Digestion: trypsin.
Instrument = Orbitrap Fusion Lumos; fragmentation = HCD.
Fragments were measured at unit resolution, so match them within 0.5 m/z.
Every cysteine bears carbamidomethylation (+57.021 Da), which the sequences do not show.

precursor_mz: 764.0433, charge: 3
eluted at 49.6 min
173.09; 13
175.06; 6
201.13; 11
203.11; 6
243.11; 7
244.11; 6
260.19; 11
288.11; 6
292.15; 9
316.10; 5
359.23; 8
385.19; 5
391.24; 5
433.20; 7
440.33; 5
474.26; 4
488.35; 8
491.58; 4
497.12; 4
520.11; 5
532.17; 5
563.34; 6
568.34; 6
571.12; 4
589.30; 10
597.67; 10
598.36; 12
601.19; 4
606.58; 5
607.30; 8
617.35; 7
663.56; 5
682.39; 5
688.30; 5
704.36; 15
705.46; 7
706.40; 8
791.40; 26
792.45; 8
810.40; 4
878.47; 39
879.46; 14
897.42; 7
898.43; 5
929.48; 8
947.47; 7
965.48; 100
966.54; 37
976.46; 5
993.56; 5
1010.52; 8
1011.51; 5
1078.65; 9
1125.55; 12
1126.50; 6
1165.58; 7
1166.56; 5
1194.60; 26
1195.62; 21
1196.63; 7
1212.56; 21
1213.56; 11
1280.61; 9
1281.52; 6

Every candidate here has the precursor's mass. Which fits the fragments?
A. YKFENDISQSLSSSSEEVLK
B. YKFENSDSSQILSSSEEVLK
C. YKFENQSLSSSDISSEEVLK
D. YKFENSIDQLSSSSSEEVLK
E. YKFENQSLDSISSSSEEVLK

E: YKFENQSLDSISSSSEEVLK. Matched b and y ions by option: 20 for A, 13 for B, 15 for C, 18 for D and 23 for E.

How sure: secure, 99%
Annotated peaks:
- y2, 260.19
- b2, 292.15
- y3, 359.23
- y4, 488.35
- b9++, 563.34
- b4, 568.34
- y5, 617.35
- b11++, 663.56
- b5, 682.39
- y6, 704.36
- y6 isotope, 705.46
- y7, 791.40
- b6, 810.40
- y8, 878.47
- y8 isotope, 879.46
- b7, 897.42
- y9-H2O, 947.47
- y9, 965.48
- b8-NH3, 993.56
- b8, 1010.52
- b8 isotope, 1011.51
- y10, 1078.65
- b9, 1125.55
- b9 isotope, 1126.50
- y11, 1165.58
- y11 isotope, 1166.56
- b10-H2O, 1194.60
- b10-H2O isotope, 1195.62
- b10, 1212.56
- b10 isotope, 1213.56
- y12, 1280.61
- y12 isotope, 1281.52